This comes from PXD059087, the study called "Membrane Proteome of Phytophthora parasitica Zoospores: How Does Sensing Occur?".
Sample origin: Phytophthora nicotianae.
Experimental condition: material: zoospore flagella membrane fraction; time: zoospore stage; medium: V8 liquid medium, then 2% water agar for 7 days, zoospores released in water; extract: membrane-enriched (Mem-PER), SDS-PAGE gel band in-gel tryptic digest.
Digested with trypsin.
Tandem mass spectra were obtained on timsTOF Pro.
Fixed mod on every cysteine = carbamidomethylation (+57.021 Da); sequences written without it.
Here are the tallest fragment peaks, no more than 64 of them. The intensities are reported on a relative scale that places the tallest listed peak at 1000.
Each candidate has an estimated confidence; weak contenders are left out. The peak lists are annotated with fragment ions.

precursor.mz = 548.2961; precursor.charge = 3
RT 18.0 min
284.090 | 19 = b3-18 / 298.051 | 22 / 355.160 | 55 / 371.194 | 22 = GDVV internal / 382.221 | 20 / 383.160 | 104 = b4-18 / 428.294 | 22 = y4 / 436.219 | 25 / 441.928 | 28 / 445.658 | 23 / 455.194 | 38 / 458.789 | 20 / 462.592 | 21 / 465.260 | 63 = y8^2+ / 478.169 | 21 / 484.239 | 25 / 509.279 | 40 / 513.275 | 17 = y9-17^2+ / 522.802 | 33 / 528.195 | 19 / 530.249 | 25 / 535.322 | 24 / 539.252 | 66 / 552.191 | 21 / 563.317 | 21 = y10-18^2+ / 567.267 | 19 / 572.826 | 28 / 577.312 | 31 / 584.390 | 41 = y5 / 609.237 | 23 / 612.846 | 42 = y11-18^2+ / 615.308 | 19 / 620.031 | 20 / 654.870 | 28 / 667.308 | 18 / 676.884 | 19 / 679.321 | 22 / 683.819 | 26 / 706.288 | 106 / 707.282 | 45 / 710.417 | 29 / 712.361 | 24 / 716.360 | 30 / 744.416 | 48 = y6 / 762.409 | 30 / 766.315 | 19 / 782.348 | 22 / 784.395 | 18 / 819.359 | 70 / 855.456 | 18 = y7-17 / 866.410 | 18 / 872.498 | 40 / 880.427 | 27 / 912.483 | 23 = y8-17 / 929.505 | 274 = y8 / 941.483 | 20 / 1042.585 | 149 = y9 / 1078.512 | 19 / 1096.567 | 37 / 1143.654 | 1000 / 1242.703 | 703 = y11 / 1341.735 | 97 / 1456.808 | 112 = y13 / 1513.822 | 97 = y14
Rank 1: EGDVVTIGQCRPLAK (firm, 99%)
Modified residues: only the fixed ones
Monoisotopic mass: 1641.8508 Da
Precursor mass error: +9.5 ppm
Matched intensity: 42%
Protein: Thioredoxin (AM588_10006093, A0A0W8DJF3)
Residues: 178-192